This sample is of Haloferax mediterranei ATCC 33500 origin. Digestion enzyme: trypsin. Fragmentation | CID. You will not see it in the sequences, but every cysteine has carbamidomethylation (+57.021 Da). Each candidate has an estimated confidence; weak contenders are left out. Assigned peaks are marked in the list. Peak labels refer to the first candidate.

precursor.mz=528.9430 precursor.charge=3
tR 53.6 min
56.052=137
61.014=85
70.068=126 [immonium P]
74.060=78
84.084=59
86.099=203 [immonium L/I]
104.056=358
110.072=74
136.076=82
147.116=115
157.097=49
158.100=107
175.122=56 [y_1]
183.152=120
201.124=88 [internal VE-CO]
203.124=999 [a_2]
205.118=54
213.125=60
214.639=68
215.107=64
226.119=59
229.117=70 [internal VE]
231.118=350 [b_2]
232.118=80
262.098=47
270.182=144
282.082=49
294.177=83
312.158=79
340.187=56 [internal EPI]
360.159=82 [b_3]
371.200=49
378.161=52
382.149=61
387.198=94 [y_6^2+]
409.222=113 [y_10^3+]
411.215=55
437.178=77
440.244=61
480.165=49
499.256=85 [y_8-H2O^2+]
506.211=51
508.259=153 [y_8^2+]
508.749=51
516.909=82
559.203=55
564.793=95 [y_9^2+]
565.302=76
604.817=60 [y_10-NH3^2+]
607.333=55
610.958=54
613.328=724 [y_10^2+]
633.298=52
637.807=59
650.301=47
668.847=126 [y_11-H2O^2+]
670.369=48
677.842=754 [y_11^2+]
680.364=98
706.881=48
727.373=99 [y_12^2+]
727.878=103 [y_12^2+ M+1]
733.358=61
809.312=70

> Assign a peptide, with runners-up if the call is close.
#1 MVEPIELPSREER, probability 99%